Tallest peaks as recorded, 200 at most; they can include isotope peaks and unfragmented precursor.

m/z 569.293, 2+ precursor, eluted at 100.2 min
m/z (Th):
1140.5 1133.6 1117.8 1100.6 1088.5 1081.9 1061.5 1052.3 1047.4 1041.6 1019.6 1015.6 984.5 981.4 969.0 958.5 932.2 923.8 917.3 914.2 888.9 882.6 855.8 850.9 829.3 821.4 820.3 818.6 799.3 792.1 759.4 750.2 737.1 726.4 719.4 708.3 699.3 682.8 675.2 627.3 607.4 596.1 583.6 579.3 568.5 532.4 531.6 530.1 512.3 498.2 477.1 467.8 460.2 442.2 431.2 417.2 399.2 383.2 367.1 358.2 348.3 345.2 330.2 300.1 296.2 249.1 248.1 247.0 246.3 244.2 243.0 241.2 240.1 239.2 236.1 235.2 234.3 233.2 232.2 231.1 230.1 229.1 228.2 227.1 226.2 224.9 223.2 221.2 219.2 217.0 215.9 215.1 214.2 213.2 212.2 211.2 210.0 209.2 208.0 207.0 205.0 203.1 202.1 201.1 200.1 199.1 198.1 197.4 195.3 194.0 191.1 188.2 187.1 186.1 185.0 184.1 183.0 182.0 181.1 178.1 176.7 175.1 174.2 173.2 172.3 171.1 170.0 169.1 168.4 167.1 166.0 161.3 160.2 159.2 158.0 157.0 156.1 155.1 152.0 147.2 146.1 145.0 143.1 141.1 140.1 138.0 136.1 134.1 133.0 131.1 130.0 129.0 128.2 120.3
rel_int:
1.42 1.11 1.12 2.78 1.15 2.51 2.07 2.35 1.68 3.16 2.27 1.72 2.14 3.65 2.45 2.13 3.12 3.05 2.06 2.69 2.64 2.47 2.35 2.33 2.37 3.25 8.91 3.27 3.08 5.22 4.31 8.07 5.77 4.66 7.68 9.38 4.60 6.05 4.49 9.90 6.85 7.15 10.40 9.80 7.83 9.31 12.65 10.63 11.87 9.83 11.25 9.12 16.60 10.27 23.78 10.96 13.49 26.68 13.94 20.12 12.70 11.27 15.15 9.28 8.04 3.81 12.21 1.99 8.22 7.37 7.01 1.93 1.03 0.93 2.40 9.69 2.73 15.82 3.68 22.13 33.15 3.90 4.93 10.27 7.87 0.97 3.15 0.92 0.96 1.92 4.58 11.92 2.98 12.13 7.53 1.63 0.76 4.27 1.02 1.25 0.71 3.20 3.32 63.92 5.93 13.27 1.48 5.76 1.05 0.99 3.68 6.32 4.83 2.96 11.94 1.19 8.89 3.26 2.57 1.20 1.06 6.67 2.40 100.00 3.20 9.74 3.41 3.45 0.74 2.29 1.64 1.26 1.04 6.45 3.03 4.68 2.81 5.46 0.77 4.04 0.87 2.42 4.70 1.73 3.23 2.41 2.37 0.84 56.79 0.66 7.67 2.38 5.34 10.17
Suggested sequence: TVLSFLTQDN
Posterior probability: 0.99
Elemental formula: C50H80N12O18; Monoisotopic mass: 1136.5714 Da; Intensity explained: 34%; Backbone bonds with an ion: 4 of 9; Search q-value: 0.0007; Measured neutral mass: 1136.571 Da; Order taken from the database: T1-V2, L3-L6, T7-Q8
Identified fragments: a2 at 173.2; b2 at 201.1; y1 at 133.0; y2-H2O or y4-H2O^2+ at 230.1; b4-H2O at 383.2; y3-H2O at 358.2; y4-NH3 at 460.2; y2 at 248.1; y4 at 477.1; b2-H2O at 183.0; b3-H2O at 296.2; y6-H2O at 719.4

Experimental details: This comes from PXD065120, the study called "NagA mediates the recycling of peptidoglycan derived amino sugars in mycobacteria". Species: Mycolicibacterium smegmatis. Sample details: material: whole cells; medium: Middlebrook 7H9; time: mid-exponential phase (OD600 0.8); genotype: wild type. Enzyme used for proteolysis: trypsin. Instrument for these spectra: Orbitrap Fusion. The fragment scans are low resolution (about ±0.5 m/z).